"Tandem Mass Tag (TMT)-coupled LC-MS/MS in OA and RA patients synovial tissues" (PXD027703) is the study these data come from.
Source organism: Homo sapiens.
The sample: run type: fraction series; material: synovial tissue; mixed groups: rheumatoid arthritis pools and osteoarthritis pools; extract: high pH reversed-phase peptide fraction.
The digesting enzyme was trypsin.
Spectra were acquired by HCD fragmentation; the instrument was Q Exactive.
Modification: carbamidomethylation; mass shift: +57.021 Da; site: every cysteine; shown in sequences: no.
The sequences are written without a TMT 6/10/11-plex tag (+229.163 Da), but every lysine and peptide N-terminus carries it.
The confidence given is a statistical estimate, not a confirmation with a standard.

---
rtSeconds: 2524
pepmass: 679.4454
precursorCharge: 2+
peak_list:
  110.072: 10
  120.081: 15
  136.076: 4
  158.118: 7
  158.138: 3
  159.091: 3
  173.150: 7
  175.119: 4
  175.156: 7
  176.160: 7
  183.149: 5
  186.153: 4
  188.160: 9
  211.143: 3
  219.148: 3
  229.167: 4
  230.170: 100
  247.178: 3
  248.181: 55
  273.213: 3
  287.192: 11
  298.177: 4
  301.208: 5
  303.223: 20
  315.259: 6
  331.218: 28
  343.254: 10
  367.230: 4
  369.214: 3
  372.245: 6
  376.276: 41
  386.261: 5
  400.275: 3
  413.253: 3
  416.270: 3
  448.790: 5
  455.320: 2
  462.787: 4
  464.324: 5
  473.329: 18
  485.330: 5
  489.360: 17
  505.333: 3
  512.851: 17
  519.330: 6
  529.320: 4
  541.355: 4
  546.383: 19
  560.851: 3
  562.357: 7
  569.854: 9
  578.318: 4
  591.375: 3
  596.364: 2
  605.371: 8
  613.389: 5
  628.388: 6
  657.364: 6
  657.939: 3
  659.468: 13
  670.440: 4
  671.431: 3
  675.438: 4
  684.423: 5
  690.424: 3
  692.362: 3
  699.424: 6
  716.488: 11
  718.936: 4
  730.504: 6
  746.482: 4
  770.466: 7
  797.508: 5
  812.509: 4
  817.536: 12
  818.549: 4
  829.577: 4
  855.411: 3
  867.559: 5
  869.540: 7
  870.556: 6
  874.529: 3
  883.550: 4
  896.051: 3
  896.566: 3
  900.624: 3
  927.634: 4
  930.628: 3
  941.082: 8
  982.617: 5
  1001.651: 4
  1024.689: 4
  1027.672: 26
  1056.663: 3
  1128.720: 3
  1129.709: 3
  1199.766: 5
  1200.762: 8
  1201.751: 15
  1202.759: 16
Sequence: TPLSALGLK
Reliability: very strong, 99%
PTMs: only the fixed ones | Precursor mass error: +1.2 ppm | Explained intensity: 40% | Backbone bonds with an ion: 8 of 8 | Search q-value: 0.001 | Residues whose order the peaks leave open: none
Marked peaks: 376.28 = y1 | 489.36 = y2 | 546.38 = y3 | 659.47 = y4 | 730.50 = y5 | 817.54 = y6 | 930.63 = y7 | 1027.67 = y8 | 331.22 = b1 | 541.36 = b3 | 628.39 = b4 | 699.42 = b5 | 812.51 = b6 | 982.62 = b8 | 505.33 = y8-H2O++ | 303.22 = a1 | 400.28 = a2 | 671.43 = a5 | 670.44 = precursor-H2O++ | 298.18 = PLS internal | 369.21 = PLSA internal | 230.17 = tag ion